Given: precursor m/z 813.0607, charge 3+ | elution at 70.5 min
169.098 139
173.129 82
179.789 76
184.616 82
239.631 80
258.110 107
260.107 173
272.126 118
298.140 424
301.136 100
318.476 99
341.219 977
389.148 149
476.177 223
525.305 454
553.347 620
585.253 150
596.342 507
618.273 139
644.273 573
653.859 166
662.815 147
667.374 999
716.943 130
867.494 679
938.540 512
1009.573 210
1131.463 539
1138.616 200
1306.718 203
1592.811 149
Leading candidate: MQESPAPSSSEPAEAATVAAPSPPK
Reliability: high
Formula: C103H165N27O39S; Calculated mass: 2436.1479 Da; Share of listed intensity explained: 81%; Bonds covered: 13 of 24; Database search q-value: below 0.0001; Measured neutral mass: 2436.160 Da; Residues the ladder does not order: M1-Q2, P5-A6, P7-E11, P12-A13, T17-V18, P21-S22, P23-K25
Annotated peaks: int(PA) (169.098); int(QE) (258.110); b2 (260.107); int(PSS) (272.126); int(EPA) (298.140); y3 (341.219); b3 (389.148); b4 (476.177); y5 (525.305); int(PSSSEP) (585.253); y6 (596.342); b6 (644.273); y14^2 (653.859); y7 (667.374); y9 (867.494); y10 (938.540); y11 (1009.573); b11 (1131.463); y12 (1138.616); y14 (1306.718)

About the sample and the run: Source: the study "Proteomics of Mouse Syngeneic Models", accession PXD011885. Sample from Mus musculus. Ten commonly used mouse syngeneic tumor models were characterised by proteomics, alongside genomics and transcriptomics, to compare them with human tumors for immuno-oncology model selection. Cells grown in vitro and tumors grown in immunocompetent strain-matched mice were split into membrane-enriched and soluble fractions. These runs are membrane fractions, one per model. The protease used was trypsin. Run on Q Exactive, fragmented with HCD.